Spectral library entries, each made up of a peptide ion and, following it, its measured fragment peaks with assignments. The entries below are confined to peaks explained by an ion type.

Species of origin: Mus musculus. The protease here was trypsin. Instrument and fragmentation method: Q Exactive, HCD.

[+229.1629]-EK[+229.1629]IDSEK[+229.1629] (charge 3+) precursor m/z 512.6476
ion 230.170: 65 tag ion
ion 244.155: 2 y2-H2O(2+)
ion 376.276: 23 y1
ion 415.281: 10 b3(2+)
ion 472.795: 100 b4(2+)
ion 487.309: 3 y2-H2O
ion 505.318: 6 y2
ion 574.342: 2 y3-H2O
ion 580.833: 2 b6(2+)
ion 592.351: 75 y3
ion 707.379: 9 y4
P(correct): 0.85

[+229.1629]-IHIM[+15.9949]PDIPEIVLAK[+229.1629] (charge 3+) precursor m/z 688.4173
ion 110.072: 17 immonium H
ion 185.092: 3 internal-PD-CO
ion 185.165: 12 internal-IV-CO
ion 199.108: 29 internal-PE-CO
ion 213.087: 36 internal-PD
ion 213.160: 5 internal-IV
ion 227.103: 93 internal-PE
ion 230.170: 67 tag ion
ion 240.660: 7 b2(2+)
ion 245.095: 3 internal-M[+15.9949]P
ion 251.150: 2 internal-HI
ion 297.203: 30 b3(2+)
ion 315.260: 12 a1
ion 326.171: 12 internal-PDI
ion 340.187: 39 internal-IPE
ion 343.255: 21 b1
ion 360.122: 6 internal-M[+15.9949]PD
ion 370.720: 72 b4(2+)
ion 376.276: 70 y1
ion 439.254: 7 internal-PEIV
ion 447.313: 100 y2
ion 452.319: 11 a2
ion 476.761: 38 b6(2+)
ion 480.313: 79 b2
ion 533.303: 12 b7(2+)
ion 560.397: 63 y3
ion 565.403: 7 a3
ion 593.397: 38 b3
ion 646.345: 3 b9(2+)
ion 659.466: 34 y4
ion 676.434: 19 b4-CH4SO
ion 740.432: 26 b4
ion 772.551: 10 y5
ion 888.513: 15 b6-CH4SO
ion 952.515: 12 b6
ion 998.640: 11 y7
ion 1065.597: 10 b7
P(correct): 0.99

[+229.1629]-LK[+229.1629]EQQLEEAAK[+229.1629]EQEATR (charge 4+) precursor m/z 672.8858
ion 102.056: 9 immonium E
ion 112.087: 6 immonium R-NH3
ion 158.093: 12 y1-NH3
ion 175.119: 66 y1
ion 230.171: 100 tag ion
ion 259.140: 6 y2-NH3
ion 315.259: 8 a1
ion 343.254: 13 b1
ion 347.204: 25 y3
ion 350.760: 10 b2(2+)
ion 415.281: 29 b3(2+)
ion 479.311: 29 b4(2+)
ion 543.341: 45 b5(2+)
ion 599.883: 20 b6(2+)
ion 604.305: 15 y5
ion 616.844: 25 y9(2+)
ion 652.729: 11 b11(3+)
ion 664.405: 24 b7(2+)
ion 668.381: 8 prec-H2O(4+)
ion 668.631: 16 prec-NH3(4+)
ion 668.879: 20 prec-NH3(4+) M+1
ion 681.366: 16 y10(2+)
ion 695.742: 7 b12(3+)
ion 696.078: 11 b12(3+) M+1
ion 728.926: 17 b8(2+)
ion 733.347: 6 y6
ion 745.885: 12 y11(2+)
ion 764.446: 6 b9(2+)
ion 764.943: 10 b9(2+) M+1
ion 781.445: 11 b14(3+)
ion 802.432: 7 y12(2+)
ion 802.933: 9 y12(2+) M+1
P(correct): 0.99